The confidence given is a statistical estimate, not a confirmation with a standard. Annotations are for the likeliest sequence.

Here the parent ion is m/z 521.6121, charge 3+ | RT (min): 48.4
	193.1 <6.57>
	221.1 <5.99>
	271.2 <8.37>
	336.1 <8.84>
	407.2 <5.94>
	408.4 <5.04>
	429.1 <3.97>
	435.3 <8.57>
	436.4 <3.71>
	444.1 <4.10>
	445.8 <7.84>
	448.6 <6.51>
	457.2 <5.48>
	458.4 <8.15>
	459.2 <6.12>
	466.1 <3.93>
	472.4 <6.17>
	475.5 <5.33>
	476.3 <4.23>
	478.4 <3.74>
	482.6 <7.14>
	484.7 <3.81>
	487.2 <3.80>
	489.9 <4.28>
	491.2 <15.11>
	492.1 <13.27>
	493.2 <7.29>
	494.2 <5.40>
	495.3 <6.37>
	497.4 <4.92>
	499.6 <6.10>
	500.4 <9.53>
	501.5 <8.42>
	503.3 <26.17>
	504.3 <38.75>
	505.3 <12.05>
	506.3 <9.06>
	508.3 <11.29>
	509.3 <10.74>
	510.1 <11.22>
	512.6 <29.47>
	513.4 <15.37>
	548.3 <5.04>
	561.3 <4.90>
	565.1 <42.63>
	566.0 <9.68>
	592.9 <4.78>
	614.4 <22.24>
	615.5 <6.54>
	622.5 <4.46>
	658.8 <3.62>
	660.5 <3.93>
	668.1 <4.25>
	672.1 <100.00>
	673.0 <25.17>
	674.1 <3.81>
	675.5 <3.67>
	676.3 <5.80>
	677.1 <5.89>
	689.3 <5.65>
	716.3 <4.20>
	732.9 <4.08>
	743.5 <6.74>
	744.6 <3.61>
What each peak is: 458.4 y(4), 508.3 y(9)^2, 565.1 y(10)^2, 614.4 y(11)^2, 672.1 y(12)^2, 221.1 b(2), 336.1 b(3), 435.3 b(4), 548.3 b(5), 271.2 y(2)-NH3, 193.1 a(2)
Peptide call: GYDVIEDGKQGIIR
Match probability: 90%
Modified residues: none; Elemental formula: C68H111N19O23; Precursor error: +2.8 ppm; Share of listed intensity explained: 35%; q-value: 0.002; Precursor neutral mass: 1561.814 Da

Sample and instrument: The analysed material came from Clostridioides difficile 050-P50-2011. Digest: trypsin. The spectra come from LTQ Orbitrap Elite, and fragmentation was by CID. The fragment scans are low resolution (about ±0.5 m/z).